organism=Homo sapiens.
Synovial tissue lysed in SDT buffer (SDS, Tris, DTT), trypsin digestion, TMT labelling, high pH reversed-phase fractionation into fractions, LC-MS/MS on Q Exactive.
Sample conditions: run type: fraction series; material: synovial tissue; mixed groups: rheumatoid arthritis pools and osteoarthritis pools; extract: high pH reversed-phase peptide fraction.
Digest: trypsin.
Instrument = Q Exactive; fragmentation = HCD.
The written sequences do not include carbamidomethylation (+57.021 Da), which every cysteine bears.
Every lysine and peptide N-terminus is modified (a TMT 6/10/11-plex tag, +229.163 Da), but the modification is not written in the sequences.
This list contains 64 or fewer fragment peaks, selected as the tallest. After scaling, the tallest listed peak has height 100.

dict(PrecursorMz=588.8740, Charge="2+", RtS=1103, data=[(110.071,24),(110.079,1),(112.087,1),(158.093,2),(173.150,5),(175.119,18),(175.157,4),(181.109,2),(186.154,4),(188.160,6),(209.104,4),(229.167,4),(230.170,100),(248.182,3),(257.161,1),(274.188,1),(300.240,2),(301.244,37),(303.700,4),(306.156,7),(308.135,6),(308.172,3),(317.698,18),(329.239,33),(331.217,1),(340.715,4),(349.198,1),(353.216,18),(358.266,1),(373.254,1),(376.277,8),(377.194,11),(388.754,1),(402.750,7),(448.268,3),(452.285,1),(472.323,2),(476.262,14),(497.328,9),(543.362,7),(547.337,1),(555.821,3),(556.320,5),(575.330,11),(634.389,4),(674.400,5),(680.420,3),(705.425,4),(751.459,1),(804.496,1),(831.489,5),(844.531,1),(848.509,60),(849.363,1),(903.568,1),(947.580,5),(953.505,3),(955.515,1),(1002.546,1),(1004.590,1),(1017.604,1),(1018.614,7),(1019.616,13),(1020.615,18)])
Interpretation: VPAHAVVVR, 0.99
Formula: C51[13C]4H94N15[15N]O12
Monoisotopic mass: 1175.7342 Da
Error: -0.6 ppm
Matched intensity: 78%
Bond coverage: 8 of 8
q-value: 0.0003
Species: Homo sapiens
Measured neutral mass: 1175.733 Da
Annotated peaks: 110.071 = imm H, 112.087 = imm R-NH3, 158.093 = y1-NH3, 175.119 = y1, 181.109 = internal AH-CO, 209.104 = internal AH, 230.170 = cleaved tag, 257.161 = y2-NH3, 274.188 = y2, 301.244 = a1, 306.156 = internal PAH, 308.172 = internal HAV, 317.698 = b4 2+, 329.239 = b1, 340.715 = y6 2+, 353.216 = b5 2+, 373.254 = y3, 377.194 = internal PAHA, 402.750 = b6 2+, 452.285 = b7 2+, 472.323 = y4, 476.262 = internal PAHAV, 497.328 = b3, 543.362 = y5, 575.330 = internal PAHAVV, 634.389 = b4, 680.420 = y6, 705.425 = b5, 751.459 = y7, 804.496 = b6, 831.489 = y8-NH3, 848.509 = y8, 903.568 = b7